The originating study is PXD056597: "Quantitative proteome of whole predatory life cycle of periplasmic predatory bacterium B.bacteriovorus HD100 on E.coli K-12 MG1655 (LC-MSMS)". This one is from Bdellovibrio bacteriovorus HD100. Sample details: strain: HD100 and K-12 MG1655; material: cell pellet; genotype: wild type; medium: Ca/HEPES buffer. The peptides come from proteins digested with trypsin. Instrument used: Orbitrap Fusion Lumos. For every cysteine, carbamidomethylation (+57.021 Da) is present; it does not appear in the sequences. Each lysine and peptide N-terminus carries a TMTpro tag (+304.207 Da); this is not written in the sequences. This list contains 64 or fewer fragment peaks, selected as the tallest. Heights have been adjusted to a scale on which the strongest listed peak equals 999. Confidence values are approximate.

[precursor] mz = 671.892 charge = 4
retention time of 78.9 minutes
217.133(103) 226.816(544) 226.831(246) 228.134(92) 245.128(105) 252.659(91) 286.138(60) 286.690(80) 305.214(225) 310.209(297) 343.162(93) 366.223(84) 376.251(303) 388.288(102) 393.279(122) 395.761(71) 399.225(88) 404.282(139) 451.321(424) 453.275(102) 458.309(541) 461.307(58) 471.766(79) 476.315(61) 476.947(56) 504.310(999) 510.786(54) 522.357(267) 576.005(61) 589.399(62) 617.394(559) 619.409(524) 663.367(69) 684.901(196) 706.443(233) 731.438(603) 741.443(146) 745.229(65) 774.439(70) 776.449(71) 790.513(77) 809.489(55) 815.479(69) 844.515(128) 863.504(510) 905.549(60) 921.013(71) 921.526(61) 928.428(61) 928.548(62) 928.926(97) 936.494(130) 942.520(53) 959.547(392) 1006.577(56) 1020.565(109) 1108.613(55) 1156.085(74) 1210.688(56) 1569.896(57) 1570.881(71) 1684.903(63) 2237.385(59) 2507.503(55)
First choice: AQINIDPFLKDDSPAK
Match confidence: 0.99
Share of listed intensity explained: 66%
Backbone bonds with an ion: 13 of 15
Protein: Translocation and assembly module TamB C-terminal domain-containing protein (Bd2494, Q6MKB2)
Protein positions: 115-130
Taxon: Bdellovibrio bacteriovorus
Annotation:
217.133(103)[int(PF-CO)] 226.816(544)[?] 226.831(246)[?] 228.134(92)[int(IN)] 245.128(105)[int(PF)] 252.659(91)[?] 286.138(60)[?] 286.690(80)[?] 305.214(225)[intact tag] 310.209(297)[y3++] 343.162(93)[int(NID)] 366.223(84)[?] 376.251(303)[b1+] 388.288(102)[?] 393.279(122)[?] 395.761(71)[?] 399.225(88)[?] 404.282(139)[?] 451.321(424)[y1+] 453.275(102)[?] 458.309(541)[?] 461.307(58)[?] 471.766(79)[?] 476.315(61)[a2+] 476.947(56)[?] 504.310(999)[b2+] 510.786(54)[?] 522.357(267)[y2+] 576.005(61)[y10+++] 589.399(62)[a3+] 617.394(559)[b3+] 619.409(524)[y3+] 663.367(69)[int(KDD)] 684.901(196)[y7++] 706.443(233)[y4+] 731.438(603)[b4+] 741.443(146)[y8++] 745.229(65)[?] 774.439(70)[?] 776.449(71)[int(LKDD)] 790.513(77)[int(PFLK)] 809.489(55)[?] 815.479(69)[?] 844.515(128)[b5+] 863.504(510)[y10++] 905.549(60)[?] 921.013(71)[y11++] 921.526(61)[?] 928.428(61)[?] 928.548(62)[?] 928.926(97)[?] 936.494(130)[y6+] 942.520(53)[b6-NH3+] 959.547(392)[b6+] 1006.577(56)[?] 1020.565(109)[int(PFLKDD)] 1108.613(55)[b15-H2O++] 1156.085(74)[?] 1210.688(56)[?] 1569.896(57)[?] 1570.881(71)[?] 1684.903(63)[?] 2237.385(59)[?] 2507.503(55)[?]